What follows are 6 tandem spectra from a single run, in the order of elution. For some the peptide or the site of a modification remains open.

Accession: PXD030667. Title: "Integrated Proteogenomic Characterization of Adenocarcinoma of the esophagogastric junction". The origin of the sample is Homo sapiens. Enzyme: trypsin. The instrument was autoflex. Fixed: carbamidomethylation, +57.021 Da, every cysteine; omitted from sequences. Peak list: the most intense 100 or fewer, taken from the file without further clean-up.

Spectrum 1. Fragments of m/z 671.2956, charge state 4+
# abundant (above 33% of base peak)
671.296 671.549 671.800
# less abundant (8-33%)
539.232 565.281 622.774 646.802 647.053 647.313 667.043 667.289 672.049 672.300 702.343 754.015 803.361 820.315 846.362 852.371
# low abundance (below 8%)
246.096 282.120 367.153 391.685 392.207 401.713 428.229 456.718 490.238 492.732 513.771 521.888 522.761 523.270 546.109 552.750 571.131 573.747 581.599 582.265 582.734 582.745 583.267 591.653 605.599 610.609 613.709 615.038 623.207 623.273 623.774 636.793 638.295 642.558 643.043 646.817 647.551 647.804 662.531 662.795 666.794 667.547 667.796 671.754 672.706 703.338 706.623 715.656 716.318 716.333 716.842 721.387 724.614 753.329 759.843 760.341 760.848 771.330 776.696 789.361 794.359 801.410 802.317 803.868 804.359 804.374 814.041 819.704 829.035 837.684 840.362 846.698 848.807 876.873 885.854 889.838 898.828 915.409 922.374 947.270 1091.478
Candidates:
1. KES(ph)LDSISHSSGSEDIEVHHSGHK (70%)
2. KESLDS(ph)ISHSSGSEDIEVHHSGHK (25%)
Protein's organism: Homo sapiens
Fragment assignments (first sequence): y4+ at 428.23; y5+ at 565.28; y6+ at 702.34; y7+ at 801.41; y13++ at 716.33; y14++ at 759.84; y15++ at 803.36; y16+++ at 581.60; y17++ at 915.41; y17+++ at 610.61; y20+++ at 715.66; b9++ at 539.23; b10++ at 582.75; b15++ at 820.32; b16++ at 876.87; y7-H2O++ at 392.21; y8-H2O++ at 456.72; y15-H2O++ at 794.36; b9-H3PO4++ at 490.24; b10-H2O++ at 573.75; b15-H3PO4++ at 771.33; parent-H3PO4++++ at 646.80; parent-H2O++++ at 666.79; parent-NH3++++ at 667.04; parent++++ at 671.30; int(HSG) at 282.12; parent-H3PO4++++ 13C at 647.05; parent-NH3++++ 13C at 667.29; parent++++ 13C at 671.55; parent++++ 13C2 at 671.80; parent++++ 13C3 at 672.05; y15++ 13C at 803.87; y15++ 13C2 at 804.37

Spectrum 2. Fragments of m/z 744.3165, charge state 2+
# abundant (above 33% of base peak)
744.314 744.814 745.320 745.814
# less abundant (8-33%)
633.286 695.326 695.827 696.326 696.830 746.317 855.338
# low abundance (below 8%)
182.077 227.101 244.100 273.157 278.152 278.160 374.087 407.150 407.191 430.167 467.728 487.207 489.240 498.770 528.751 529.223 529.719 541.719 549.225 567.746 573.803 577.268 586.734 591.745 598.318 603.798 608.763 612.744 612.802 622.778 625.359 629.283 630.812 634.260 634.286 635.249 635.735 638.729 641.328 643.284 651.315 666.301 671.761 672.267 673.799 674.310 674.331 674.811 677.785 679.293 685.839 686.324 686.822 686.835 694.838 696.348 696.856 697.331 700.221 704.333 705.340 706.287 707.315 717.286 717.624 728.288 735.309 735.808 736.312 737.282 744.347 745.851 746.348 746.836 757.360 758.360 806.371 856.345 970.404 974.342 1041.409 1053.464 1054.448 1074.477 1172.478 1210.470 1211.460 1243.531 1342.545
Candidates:
1. AMIDSRT(ph)PEEMK (80%)
2. AMIDS(ph)RTPEEMK (15%)
Protein's organism: Homo sapiens
Fragment assignments (first sequence): y2+ at 278.15; y3+ at 407.19; y5+ at 633.29; y7+ at 970.40; y8++ at 529.22; y9+ at 1172.48; y9++ at 586.73; y10++ at 643.28; b6+ at 674.33; b7+ at 855.34; b10+ at 1210.47; y9-H3PO4+ at 1074.48; y10-H2O++ at 634.26; b7-H3PO4+ at 757.36; b11-H3PO4+ at 1243.53; parent-H3PO4++ at 695.33; parent-H2O++ at 735.31; parent++ at 744.31; y5+ 13C at 634.29; parent-H3PO4++ 13C at 695.83; parent-H3PO4++ 13C2 at 696.33; parent-H3PO4++ 13C3 at 696.83; parent-H2O++ 13C at 735.81; parent-H2O++ 13C2 at 736.31; parent++ 13C at 744.81; parent++ 13C2 at 745.32; b7-H3PO4+ 13C at 758.36; b7+ 13C at 856.35

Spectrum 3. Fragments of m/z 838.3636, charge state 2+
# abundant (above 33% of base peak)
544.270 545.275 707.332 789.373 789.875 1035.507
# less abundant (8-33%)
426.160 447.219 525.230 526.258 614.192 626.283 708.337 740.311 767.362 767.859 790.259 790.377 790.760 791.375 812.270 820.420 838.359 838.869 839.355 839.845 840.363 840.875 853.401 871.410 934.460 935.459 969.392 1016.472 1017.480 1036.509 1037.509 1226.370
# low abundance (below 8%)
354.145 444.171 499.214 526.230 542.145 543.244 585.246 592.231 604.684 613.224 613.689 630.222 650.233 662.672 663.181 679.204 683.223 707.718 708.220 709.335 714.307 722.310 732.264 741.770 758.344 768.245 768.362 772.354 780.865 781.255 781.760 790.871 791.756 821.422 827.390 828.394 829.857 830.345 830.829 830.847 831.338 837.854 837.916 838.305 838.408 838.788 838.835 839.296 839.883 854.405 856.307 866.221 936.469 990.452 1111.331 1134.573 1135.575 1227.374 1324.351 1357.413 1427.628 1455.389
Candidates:
1. TS(ph)ASDVTNIYPGDAGK (40%)
2. TSAS(ph)DVTNIYPGDAGK (40%)
3. T(ph)SASDVTNIYPGDAGK (15%)
Protein's organism: Homo sapiens
Fragment assignments (first sequence): y5+ at 447.22; y6+ at 544.27; y7+ at 707.33; y8+ at 820.42; y9+ at 934.46; y10+ at 1035.51; y11+ at 1134.57; b5+ at 542.15; b8+ at 856.31; b9+ at 969.39; y6-H2O+ at 526.26; b5-H3PO4+ at 444.17; b6-H3PO4+ at 543.24; b9-H3PO4+ at 871.41; parent-H3PO4++ at 789.37; parent-NH3++ at 829.86; parent++ at 838.36; y6+ 13C at 545.28; y7+ 13C at 708.34; y7+ 13C2 at 709.34; parent-H3PO4++ 13C at 789.88; parent-H3PO4++ 13C2 at 790.38; y8+ 13C at 821.42; y9+ 13C at 935.46; y9+ 13C2 at 936.47; y10+ 13C at 1036.51; y10+ 13C2 at 1037.51; y11+ 13C at 1135.58

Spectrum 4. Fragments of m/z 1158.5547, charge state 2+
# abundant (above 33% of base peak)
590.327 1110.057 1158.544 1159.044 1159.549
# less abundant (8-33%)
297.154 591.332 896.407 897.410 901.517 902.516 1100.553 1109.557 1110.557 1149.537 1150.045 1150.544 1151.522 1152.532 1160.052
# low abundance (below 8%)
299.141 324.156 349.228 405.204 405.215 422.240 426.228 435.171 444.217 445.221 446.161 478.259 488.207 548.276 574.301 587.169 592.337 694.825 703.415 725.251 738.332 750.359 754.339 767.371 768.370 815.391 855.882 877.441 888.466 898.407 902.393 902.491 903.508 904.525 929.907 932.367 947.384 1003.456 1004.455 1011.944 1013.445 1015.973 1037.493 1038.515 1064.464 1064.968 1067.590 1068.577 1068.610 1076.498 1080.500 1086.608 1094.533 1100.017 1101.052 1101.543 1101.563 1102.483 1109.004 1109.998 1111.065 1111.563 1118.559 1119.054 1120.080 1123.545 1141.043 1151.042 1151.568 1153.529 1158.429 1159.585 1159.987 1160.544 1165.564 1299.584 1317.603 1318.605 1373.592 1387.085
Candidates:
1. EASRPPEEPSAPS(ph)PTLPAQFK (99%)
Mods: phosphorylation on S13; Theoretical neutral mass: 2315.0835 Da; Mass error: +4.9 ppm; Cleavages seen: 10 of 20; Protein's organism: Homo sapiens
Fragment assignments: y3+ at 422.24; y5+ at 590.33; y6+ at 703.42; y8+ at 901.52; y10+ at 1165.56; b4+ at 444.22; b7+ at 767.37; b8+ at 896.41; b10+ at 1080.50; b11+ at 1151.52; b19++ at 1011.94; y3-NH3+ at 405.22; y10-H3PO4+ at 1067.59; b13-H3PO4+ at 1317.60; b19-NH3++ at 1003.46; b20-H2O++ at 1076.50; parent-H3PO4++ at 1109.56; parent-H2O++ at 1149.54; parent-NH3++ at 1150.05; parent++ at 1158.54; int(PAQ) at 297.15; int(PPE) at 324.16; b4+ 13C at 445.22; y5+ 13C at 591.33; y5+ 13C2 at 592.34; b8+ 13C at 897.41; b8+ 13C2 at 898.41; y8+ 13C at 902.52; parent-H3PO4++ 13C at 1110.06; parent-H3PO4++ 13C2 at 1110.56; parent-H3PO4++ 13C3 at 1111.07; parent-NH3++ 13C at 1150.54; parent-NH3++ 13C2 at 1151.04; b11+ 13C at 1152.53; b11+ 13C2 at 1153.53; parent++ 13C at 1159.04; parent++ 13C2 at 1159.55; parent++ 13C3 at 1160.05; b13-H3PO4+ 13C at 1318.61

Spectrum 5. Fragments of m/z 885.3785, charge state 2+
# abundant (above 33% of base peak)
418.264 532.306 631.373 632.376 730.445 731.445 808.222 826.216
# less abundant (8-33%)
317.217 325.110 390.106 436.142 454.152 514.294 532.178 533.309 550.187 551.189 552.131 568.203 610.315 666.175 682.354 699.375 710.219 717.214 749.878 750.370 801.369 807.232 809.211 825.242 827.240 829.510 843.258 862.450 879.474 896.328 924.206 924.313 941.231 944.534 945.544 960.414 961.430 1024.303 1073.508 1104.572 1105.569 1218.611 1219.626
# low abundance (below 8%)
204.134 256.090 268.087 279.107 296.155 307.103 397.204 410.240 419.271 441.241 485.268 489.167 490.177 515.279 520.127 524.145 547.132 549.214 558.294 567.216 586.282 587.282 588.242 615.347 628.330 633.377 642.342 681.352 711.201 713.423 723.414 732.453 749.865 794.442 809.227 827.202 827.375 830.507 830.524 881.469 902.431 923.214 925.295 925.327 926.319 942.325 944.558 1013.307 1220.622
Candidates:
1. (pyro)-QS(ph)SGENCDVVVNTLGK (50%)
2. (pyro)-QSS(ph)GENCDVVVNTLGK (45%)
Protein's organism: Homo sapiens
Fragment assignments (first sequence): y2+ at 204.13; y3+ at 317.22; y4+ at 418.26; y5+ at 532.31; y6+ at 631.37; y7+ at 730.45; y8+ at 829.51; y9+ at 944.53; y10+ at 1104.57; y11+ at 1218.61; b5+ at 552.13; b6+ at 666.18; b8+ at 941.23; y5-H2O+ at 514.29; y5-NH3+ at 515.28; y7-NH3+ at 713.42; b4-H3PO4+ at 325.11; b5-H3PO4+ at 454.15; b6-H3PO4+ at 568.20; b8-H3PO4+ at 843.26; b8-H2O+ at 923.21; b8-NH3+ at 924.21; b9-H3PO4+ at 942.33; int(NCD) at 390.11; y4+ 13C at 419.27; y5+ 13C at 533.31; y6+ 13C at 632.38; y6+ 13C2 at 633.38; y7+ 13C at 731.45; y7+ 13C2 at 732.45; y8+ 13C at 830.51; y9+ 13C at 945.54; y10+ 13C at 1105.57

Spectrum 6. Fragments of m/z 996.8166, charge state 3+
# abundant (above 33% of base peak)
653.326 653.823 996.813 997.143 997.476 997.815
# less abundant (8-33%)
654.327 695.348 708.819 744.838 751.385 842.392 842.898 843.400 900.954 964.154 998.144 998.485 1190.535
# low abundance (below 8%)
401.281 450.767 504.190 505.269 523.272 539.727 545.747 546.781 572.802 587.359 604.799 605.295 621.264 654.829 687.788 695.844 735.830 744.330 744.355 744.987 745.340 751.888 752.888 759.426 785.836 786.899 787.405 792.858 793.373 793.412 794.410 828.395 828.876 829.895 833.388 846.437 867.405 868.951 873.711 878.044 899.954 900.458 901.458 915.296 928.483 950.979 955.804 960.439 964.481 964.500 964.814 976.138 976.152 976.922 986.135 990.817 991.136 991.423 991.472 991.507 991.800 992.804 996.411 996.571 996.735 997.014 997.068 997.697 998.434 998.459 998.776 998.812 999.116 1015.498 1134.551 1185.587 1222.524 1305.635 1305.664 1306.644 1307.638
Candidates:
1. IPS(ph)KDPLEETPEAPVPTNM(ox)STAADLLR (98%)
Mods: phosphorylation on S3 and oxidation on M19; Theoretical neutral mass: 2987.4199 Da; Mass error: +2.7 ppm; Cleavages seen: 12 of 26; Protein's organism: Homo sapiens
Fragment assignments: y3+ at 401.28; y5+ at 587.36; y7+ at 759.43; y11++ at 604.80; y12+ at 1305.64; y12++ at 653.33; y14++ at 751.39; y15++ at 786.90; y17++ at 899.95; b5+ at 621.26; b8+ at 960.44; b10+ at 1190.54; b12++ at 708.82; b13++ at 744.33; b14++ at 792.86; b15++ at 842.39; b18++ at 998.46; y11-CH4SO++ at 572.80; b9-H3PO4+ at 991.51; b10-H3PO4++ at 546.78; b13-H3PO4++ at 695.35; b13-NH3++ at 735.83; b15-H3PO4++ at 793.41; b15-H2O++ at 833.39; parent-H3PO4+++ at 964.15; parent-H2O+++ at 990.82; parent-NH3+++ at 991.14; parent+++ at 996.81; y11++ 13C at 605.30; y12++ 13C at 653.82; y12++ 13C2 at 654.33; y12++ 13C3 at 654.83; b13-H3PO4++ 13C at 695.84; y14++ 13C at 751.89; y15++ 13C at 787.41; b15++ 13C at 842.90; b15++ 13C2 at 843.40; y17++ 13C at 900.46; y17++ 13C2 at 900.95; y17++ 13C3 at 901.46; parent-H3PO4+++ 13C at 964.48; parent-H3PO4+++ 13C2 at 964.81; parent-NH3+++ 13C at 991.47; parent-NH3+++ 13C2 at 991.80; parent+++ 13C at 997.14; parent+++ 13C2 at 997.48; parent+++ 13C3 at 997.82; y12+ 13C at 1306.64; y12+ 13C2 at 1307.64